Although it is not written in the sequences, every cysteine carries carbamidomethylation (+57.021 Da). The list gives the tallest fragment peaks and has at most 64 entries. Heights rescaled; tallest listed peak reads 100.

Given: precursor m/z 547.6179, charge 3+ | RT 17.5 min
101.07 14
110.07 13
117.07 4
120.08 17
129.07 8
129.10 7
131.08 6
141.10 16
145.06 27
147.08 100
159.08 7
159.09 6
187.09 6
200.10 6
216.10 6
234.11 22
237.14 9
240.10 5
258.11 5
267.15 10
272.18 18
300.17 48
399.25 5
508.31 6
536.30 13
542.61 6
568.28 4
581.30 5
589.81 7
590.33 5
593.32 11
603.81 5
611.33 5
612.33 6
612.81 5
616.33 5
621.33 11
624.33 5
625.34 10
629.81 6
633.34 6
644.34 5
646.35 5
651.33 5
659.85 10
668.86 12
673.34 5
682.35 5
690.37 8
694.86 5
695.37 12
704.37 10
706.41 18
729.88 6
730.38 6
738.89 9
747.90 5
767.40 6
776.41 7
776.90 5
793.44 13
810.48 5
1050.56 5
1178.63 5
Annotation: 147.08 is y2 | 300.17 is b2 | 145.06 is internal-SG | 234.11 is y3 | 706.41 is b6 | 272.18 is a2 | 101.07 is Imm-Q | 793.44 is b7 | 536.30 is b4 | 110.07 is Imm-H | 695.37 is b13-H2O++ | 668.86 is b12++ | 593.32 is b5 | 659.85 is b12-H2O++ | 625.34 is b11++ | 704.37 is b13++ | 237.14 is internal-VH | 738.89 is b14-H2O++ | 129.07 is y2-H2O | 159.08 is internal-AS | 776.41 is b15++ | 589.81 is b10++ | 767.40 is b15-H2O++ | 131.08 is internal-AS-CO | 216.10 is y3-H2O | 159.09 is Imm-W | 508.31 is a4 | 200.10 is internal-QA | 747.90 is b14++ | 399.25 is b3 | 240.10 is internal-EQ-H2O | 612.81 is y13-H2O++ | 258.11 is internal-EQ | 1178.63 is b10 | 616.33 is b11-H2O++ | 117.07 is internal-SG-CO
Rank 1: LWVHGLSKEQASASGA 99%
Chemical formula: C72H113N21O23
Calculated monoisotopic mass: 1639.8318 Da
Precursor mass error: +0.0 ppm
Cleavages seen: 12 of 15
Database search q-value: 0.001
Source protein: Semenogelin-2 (SEMG2, Q02383)
Location: 166-181
Species: Homo sapiens
Specificity: one end was not made by the enzyme
Order not fixed by the main ion series: L1-W2, K8-Q10

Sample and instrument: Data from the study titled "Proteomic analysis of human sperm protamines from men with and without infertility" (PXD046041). Organism: Homo sapiens. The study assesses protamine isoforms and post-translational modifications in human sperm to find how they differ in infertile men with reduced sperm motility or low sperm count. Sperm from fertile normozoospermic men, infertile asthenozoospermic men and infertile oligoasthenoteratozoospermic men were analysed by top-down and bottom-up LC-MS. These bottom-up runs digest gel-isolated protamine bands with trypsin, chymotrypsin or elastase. Sample details: material: sperm; extract: acid-extracted protamines, gel bands of protamine 1 and 2. Proteolytic enzyme: trypsin. The experiment used Orbitrap Fusion Lumos as its mass spectrometer.